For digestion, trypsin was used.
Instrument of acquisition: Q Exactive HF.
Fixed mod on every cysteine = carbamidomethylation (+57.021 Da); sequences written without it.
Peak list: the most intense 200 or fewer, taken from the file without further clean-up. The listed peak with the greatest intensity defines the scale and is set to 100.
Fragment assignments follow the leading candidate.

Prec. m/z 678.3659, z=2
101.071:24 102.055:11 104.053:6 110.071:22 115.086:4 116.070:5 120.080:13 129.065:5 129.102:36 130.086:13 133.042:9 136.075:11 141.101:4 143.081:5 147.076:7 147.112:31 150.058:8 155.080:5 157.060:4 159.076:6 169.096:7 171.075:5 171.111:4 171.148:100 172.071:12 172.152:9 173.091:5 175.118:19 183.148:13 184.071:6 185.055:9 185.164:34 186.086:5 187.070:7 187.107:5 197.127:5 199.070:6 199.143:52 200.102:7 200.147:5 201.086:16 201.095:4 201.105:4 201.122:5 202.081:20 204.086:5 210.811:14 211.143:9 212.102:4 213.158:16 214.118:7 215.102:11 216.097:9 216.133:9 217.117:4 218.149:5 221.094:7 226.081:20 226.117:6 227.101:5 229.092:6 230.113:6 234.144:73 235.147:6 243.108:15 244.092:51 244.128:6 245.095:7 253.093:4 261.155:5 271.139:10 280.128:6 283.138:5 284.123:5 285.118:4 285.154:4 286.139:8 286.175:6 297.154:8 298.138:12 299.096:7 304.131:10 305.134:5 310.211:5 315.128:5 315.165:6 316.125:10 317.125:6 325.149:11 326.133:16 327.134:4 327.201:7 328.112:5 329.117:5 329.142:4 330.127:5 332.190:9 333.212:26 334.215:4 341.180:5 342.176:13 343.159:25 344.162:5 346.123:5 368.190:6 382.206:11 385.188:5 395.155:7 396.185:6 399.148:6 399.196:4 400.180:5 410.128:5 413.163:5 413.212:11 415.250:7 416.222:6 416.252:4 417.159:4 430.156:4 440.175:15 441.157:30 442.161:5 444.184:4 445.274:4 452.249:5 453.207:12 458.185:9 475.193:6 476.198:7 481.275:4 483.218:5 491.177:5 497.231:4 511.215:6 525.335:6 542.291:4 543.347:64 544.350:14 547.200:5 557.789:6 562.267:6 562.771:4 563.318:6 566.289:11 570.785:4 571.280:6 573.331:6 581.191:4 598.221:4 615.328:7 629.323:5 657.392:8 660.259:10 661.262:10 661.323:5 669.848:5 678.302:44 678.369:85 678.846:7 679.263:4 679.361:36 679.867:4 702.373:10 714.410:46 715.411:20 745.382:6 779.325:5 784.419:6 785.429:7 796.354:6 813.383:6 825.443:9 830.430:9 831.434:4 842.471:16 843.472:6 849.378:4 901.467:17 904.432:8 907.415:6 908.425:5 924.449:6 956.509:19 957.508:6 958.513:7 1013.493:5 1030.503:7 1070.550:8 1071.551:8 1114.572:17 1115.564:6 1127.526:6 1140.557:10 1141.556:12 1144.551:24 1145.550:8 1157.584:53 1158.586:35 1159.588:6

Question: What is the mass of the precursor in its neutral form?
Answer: From (m/z − 1.00728) × 2 we get 1354.717 Da.

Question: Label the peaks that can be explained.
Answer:
- 147.112: y1 +K
- 234.144: y2 +S
- 333.212: y3 +V
- 543.347: y5 +PL
- 657.392: y6 +N
- 714.410: y7 +G
- 842.471: y8 +Q
- 956.509: y9 +N
- 1070.550: y10 +N
- 1157.584: y11 +S
- 199.143: b2 +VV
- 286.175: b3 +S
- 813.383: b8
- 129.102: y1-H2O
- 130.086: y1-NH3
- 216.133: y2-H2O
- 217.117: y2-NH3
- 525.335: y5-H2O
- 825.443: y8-NH3
- 1140.557: y11-NH3
- 570.785: y11-NH3++
- 382.206: b4-H2O
- 497.231: b5-NH3
- 796.354: b8-NH3
- 171.148: a2
- 669.848: parent-NH3++
- 310.211: internal PLV
- 316.125: internal SNN
- 444.184: internal SNNQ
- 101.071: Imm-Q
- 172.152: a2 isotope
- 200.147: b2 isotope
- 235.147: y2 isotope
- 334.215: y3 isotope
- 544.350: y5 isotope
- 715.411: y7 isotope
- 843.472: y8 isotope
- 957.508: y9 isotope
- 958.513: y9 2nd isotope
- 1071.551: y10 isotope
- 1141.556: y11-NH3 isotope
- 1158.586: y11 isotope
- 1159.588: y11 2nd isotope

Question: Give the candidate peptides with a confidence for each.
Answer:
1) VVSNNQGNPLVSK - 0.99